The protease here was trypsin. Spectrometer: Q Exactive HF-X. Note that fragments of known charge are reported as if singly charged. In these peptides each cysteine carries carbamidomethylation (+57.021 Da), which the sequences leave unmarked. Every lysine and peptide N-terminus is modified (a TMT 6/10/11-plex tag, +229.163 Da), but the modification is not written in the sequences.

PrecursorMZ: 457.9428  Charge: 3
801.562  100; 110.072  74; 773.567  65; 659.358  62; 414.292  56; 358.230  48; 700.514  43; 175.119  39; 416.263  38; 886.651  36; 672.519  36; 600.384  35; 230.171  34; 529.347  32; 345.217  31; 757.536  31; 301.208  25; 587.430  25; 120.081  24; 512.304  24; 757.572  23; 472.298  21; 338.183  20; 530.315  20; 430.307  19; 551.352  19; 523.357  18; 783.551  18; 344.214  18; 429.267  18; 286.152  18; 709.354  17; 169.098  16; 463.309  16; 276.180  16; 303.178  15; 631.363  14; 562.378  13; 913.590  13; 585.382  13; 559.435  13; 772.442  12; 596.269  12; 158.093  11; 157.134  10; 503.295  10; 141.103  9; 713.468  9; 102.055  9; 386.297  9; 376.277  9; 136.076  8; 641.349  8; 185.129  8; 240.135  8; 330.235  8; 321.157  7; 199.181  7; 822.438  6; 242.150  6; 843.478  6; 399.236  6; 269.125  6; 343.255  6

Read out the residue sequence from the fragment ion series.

At charge 3+, a precursor m/z of 457.9428 gives a neutral mass of 1370.807 Da.

y ions, from the C-terminus, starting at water plus a proton (19.018):
y1 175.119: +156.101 = R
y2 303.178: +128.059 = Q
y3 416.263: +113.085 = L/I
y4 529.347: +113.084 = L/I
y5 600.384: +71.037 = A
y6 713.468: +113.084 = L/I
The gap from the last y ion to the whole peptide (MH+) is 658.35, which corresponds to an unread stretch

The b-ion series, read from the N-terminus, with a start of 1.007 (one proton):
b1 358.230: +357.223 = Q with the terminal +229.16
b2 429.267: +71.037 = A
b3 530.315: +101.048 = T
b4 659.358: +129.043 = E
b5 772.442: +113.084 = L/I
b6 843.478: +71.036 = A

Peptide match QATELALLQR; calc. mass 1370.808 Da. The ladders do not distinguish L from I.

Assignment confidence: confident, 99%
Fragment matches:
m/z 175.119: y1
m/z 303.178: y2
m/z 416.263: y3
m/z 529.347: y4
m/z 600.384: y5
m/z 713.468: y6
m/z 358.230: b1
m/z 429.267: b2
m/z 530.315: b3
m/z 659.358: b4
m/z 772.442: b5
m/z 843.478: b6
m/z 158.093: y1-NH3
m/z 286.152: y2-NH3
m/z 399.236: y3-NH3
m/z 512.304: b3-H2O
m/z 641.349: b4-H2O
m/z 330.235: a1
m/z 631.363: a4
m/z 102.055: immonium E
m/z 230.171: tag ion